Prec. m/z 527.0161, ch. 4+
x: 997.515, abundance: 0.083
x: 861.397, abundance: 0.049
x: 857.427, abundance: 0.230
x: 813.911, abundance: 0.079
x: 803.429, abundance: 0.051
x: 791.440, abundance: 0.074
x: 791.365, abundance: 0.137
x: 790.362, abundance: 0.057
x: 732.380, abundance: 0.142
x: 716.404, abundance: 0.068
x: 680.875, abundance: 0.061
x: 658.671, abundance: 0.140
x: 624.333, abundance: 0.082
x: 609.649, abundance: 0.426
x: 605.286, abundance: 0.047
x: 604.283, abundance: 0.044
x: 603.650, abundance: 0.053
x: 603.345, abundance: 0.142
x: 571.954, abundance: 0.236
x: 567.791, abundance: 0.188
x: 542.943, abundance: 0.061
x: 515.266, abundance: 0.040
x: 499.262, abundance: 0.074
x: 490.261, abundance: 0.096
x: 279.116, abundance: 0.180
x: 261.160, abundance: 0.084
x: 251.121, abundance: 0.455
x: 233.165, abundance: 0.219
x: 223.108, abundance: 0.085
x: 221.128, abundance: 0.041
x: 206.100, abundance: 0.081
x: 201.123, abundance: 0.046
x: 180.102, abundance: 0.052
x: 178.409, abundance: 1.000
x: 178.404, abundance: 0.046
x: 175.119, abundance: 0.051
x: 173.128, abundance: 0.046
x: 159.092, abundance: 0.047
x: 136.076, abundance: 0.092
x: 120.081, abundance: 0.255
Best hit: MFLSYCILHGSHGGGLASVR
How sure: 0.99
Runners-up: none
PTMs: none | Molecular formula: C93H145N27O25S2 | Monoisotopic mass: 2104.0346 Da | Source protein: DmX-like protein 1 (DMXL1, Q9Y485) | Protein's organism: Homo sapiens | Observed mass: 2104.035 Da
Explained peaks:
mz,ion
175.119,y1
716.404,y8
997.515,y11
499.262,y11++
567.791,y12++
624.333,y13++
680.875,y14++
732.380,y15++
813.911,y16++
542.943,y16+++
857.427,y17++
571.954,y17+++
609.649,y18+++
658.671,y19+++
279.116,b2
490.261,y11-H2O++
251.121,a2
173.128,int(LS-CO)
201.123,int(LS)
233.165,int(FL-CO)
261.160,int(FL)
120.081,imm. F
136.076,imm. Y

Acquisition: The origin of the sample is Homo sapiens. Cross-linking mass spectrometry was used to capture protein interactions within the DMXL1 complex, which relates to V-ATPase. DMXL1 tagged with mNeonGreen was affinity-purified from U2OS cells and the immune complexes were cross-linked on beads with DSSO. Sample details: strain: U2OS; material: cells; genotype: DMXL1-mNeonGreen tagged; extract: anti-mNeonGreen immunoprecipitate, DSSO cross-linked peptides. Proteins were digested with trypsin. Precursors were fragmented using HCD; instrument: Orbitrap Fusion Lumos.